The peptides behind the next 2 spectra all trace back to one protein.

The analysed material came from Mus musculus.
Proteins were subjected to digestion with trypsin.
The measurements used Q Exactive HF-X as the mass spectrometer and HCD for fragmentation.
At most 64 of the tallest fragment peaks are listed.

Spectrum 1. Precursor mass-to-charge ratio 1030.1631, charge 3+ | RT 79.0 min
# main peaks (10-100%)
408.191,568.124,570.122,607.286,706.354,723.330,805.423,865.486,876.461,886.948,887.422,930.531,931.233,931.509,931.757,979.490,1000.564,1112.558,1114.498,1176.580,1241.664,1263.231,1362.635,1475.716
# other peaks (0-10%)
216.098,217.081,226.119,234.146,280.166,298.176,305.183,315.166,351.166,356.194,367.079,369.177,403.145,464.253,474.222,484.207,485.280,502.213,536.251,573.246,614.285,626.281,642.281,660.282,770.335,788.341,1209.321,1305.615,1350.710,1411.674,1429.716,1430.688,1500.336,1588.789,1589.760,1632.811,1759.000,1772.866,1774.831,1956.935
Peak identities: 234.15 is y2; 305.18 is y3; 408.19 is y4; 536.25 is y5; 607.29 is y6; 706.35 is y7; 805.42 is y8; 876.46 is y9; 1176.58 is y12; 1305.62 is y13; 1362.64 is y14; 1475.72 is y15; 1588.79 is y16; 1772.87 is y18; 886.95 is y18^2+; 217.08 is b2; 403.15 is b4; 502.21 is b5; 573.25 is b6; 660.28 is b7; 788.34 is b8; 887.42 is b9; 484.21 is b5-18; 642.28 is b7-18; 770.34 is b8-18; 1114.50 is b12-18; 474.22 is a5; 280.17 is internal PSL-18; 298.18 is internal PSL; 315.17 is internal SQV; 356.19 is internal GQAV; 369.18 is internal PSPS
Match: TDADVASQVSSAPSPSLLGEDGQAVVAQCASK (prob. 99%)

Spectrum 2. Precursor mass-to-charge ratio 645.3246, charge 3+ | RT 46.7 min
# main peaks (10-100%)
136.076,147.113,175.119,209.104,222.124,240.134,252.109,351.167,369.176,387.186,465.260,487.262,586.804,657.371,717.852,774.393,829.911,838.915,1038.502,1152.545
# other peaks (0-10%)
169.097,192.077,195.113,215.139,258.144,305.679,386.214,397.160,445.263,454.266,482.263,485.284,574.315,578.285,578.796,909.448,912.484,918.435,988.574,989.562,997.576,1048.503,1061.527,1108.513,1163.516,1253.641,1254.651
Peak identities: 175.12 is y1; 445.26 is y3; 465.26 is y7^2+; 586.80 is y9^2+; 717.85 is y11^2+; 774.39 is y12^2+; 838.92 is y13^2+; 258.14 is b2; 387.19 is b3; 912.48 is y7-17; 578.29 is y9-17^2+; 829.91 is y13-18^2+; 240.13 is b2-18; 369.18 is b3-18; 482.26 is b4-18
Match: EKEIFDNELLEERNR (prob. 99%)

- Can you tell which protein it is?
  PWWP domain-containing DNA repair factor 3A (Pwwp3a, Q6DID5).

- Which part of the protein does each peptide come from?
  TDADVASQVSSAPSPSLLGEDGQAVVAQCASK (123-154), EKEIFDNELLEERNR (665-679).

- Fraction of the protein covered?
  Covered: 47 of 682 residues = 7%.